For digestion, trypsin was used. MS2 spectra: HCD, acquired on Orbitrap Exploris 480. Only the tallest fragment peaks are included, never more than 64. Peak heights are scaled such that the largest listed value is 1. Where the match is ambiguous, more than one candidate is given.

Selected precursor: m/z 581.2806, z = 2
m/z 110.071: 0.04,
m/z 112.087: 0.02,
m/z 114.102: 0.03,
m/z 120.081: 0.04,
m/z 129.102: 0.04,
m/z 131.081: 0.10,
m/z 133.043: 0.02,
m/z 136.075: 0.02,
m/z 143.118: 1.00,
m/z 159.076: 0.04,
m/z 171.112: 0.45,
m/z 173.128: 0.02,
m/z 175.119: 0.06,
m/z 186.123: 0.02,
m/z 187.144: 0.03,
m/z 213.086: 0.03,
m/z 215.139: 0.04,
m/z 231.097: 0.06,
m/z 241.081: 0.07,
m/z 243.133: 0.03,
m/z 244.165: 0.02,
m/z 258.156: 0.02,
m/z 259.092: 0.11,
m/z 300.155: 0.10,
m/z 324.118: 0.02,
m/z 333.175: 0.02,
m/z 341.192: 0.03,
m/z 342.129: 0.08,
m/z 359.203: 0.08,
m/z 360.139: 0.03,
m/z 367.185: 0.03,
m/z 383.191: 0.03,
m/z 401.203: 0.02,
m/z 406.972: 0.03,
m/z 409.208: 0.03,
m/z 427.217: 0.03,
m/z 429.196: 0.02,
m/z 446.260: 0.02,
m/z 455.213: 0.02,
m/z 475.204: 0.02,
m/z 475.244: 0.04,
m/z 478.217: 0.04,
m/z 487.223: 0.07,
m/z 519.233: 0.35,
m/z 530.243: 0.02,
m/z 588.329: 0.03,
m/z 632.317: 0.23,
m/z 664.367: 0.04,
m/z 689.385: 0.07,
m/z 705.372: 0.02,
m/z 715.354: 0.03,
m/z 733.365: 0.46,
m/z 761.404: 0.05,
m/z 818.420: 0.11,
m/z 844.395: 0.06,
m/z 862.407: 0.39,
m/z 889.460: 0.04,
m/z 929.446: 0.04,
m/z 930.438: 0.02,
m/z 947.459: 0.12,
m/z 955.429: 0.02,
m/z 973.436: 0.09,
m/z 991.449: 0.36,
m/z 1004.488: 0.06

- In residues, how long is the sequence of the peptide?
  Length: 10 residues.

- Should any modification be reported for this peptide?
  Yes. To report: carbamidomethylation on C6.

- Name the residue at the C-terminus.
  That is arginine (R).

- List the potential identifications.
  IGEEVC[+57.0215]LEGR
Confidence: 0.85
Close rivals: something unlisted, probability 0.15

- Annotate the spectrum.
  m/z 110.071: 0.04 n/a,
m/z 112.087: 0.02 imm R-NH3,
m/z 114.102: 0.03 n/a,
m/z 120.081: 0.04 n/a,
m/z 129.102: 0.04 n/a,
m/z 131.081: 0.10 n/a,
m/z 133.043: 0.02 imm C(cam),
m/z 136.075: 0.02 n/a,
m/z 143.118: 1.00 a2,
m/z 159.076: 0.04 n/a,
m/z 171.112: 0.45 b2,
m/z 173.128: 0.02 n/a,
m/z 175.119: 0.06 y1,
m/z 186.123: 0.02 n/a,
m/z 187.144: 0.03 n/a,
m/z 213.086: 0.03 n/a,
m/z 215.139: 0.04 int. LE-CO,
m/z 231.097: 0.06 int. EE-CO,
m/z 241.081: 0.07 int. EE-H2O,
m/z 243.133: 0.03 int. LE,
m/z 244.165: 0.02 n/a,
m/z 258.156: 0.02 n/a,
m/z 259.092: 0.11 int. EE,
m/z 300.155: 0.10 b3,
m/z 324.118: 0.02 n/a,
m/z 333.175: 0.02 n/a,
m/z 341.192: 0.03 n/a,
m/z 342.129: 0.08 n/a,
m/z 359.203: 0.08 n/a,
m/z 360.139: 0.03 n/a,
m/z 367.185: 0.03 y6 2+,
m/z 383.191: 0.03 n/a,
m/z 401.203: 0.02 a4,
m/z 406.972: 0.03 n/a,
m/z 409.208: 0.03 n/a,
m/z 427.217: 0.03 n/a,
m/z 429.196: 0.02 b4,
m/z 446.260: 0.02 n/a,
m/z 455.213: 0.02 n/a,
m/z 475.204: 0.02 n/a,
m/z 475.244: 0.04 n/a,
m/z 478.217: 0.04 n/a,
m/z 487.223: 0.07 y8-H2O 2+,
m/z 519.233: 0.35 n/a,
m/z 530.243: 0.02 n/a,
m/z 588.329: 0.03 n/a,
m/z 632.317: 0.23 n/a,
m/z 664.367: 0.04 n/a,
m/z 689.385: 0.07 n/a,
m/z 705.372: 0.02 n/a,
m/z 715.354: 0.03 y6-H2O,
m/z 733.365: 0.46 y6,
m/z 761.404: 0.05 n/a,
m/z 818.420: 0.11 n/a,
m/z 844.395: 0.06 y7-H2O,
m/z 862.407: 0.39 y7,
m/z 889.460: 0.04 n/a,
m/z 929.446: 0.04 n/a,
m/z 930.438: 0.02 n/a,
m/z 947.459: 0.12 n/a,
m/z 955.429: 0.02 n/a,
m/z 973.436: 0.09 y8-H2O,
m/z 991.449: 0.36 y8,
m/z 1004.488: 0.06 n/a